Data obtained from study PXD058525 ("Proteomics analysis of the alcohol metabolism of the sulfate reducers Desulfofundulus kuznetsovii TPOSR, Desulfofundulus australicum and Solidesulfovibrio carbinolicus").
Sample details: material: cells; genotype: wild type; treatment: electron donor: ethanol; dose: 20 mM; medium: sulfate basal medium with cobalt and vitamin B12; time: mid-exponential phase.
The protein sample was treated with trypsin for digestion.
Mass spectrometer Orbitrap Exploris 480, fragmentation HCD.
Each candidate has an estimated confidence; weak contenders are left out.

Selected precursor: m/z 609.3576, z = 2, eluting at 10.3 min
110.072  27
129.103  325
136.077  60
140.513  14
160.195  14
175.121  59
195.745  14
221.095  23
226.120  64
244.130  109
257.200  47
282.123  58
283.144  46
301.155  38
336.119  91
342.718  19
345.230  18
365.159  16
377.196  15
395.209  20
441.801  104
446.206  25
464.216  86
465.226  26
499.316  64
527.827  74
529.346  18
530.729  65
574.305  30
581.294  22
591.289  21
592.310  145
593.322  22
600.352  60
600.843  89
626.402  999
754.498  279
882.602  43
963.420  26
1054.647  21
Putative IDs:
* YGDKKPLAGLR (99%)
Mass error: +6.4 ppm | Share of listed intensity explained: 75% | Source protein: Adenosylhomocysteinase (ahcY, A0A4P6HHK5) | Position in protein: 44-54
Fragment assignments: Y immonium (136.08), y1 (175.12), b2 (221.10), internal DK (244.13), internal KK (257.20), internal GDK (301.16), b3 (336.12), y3 (345.23), y8^2 (441.80), b4-H2O (446.21), b4 (464.22), y9^2 (499.32), y10^2 (527.83), y5 (529.35), b5-H2O (574.31), b5 (592.31), p-H2O^2 (600.35), p-NH3^2 (600.84), y6 (626.40), y7 (754.50), y8 (882.60), y10 (1054.65)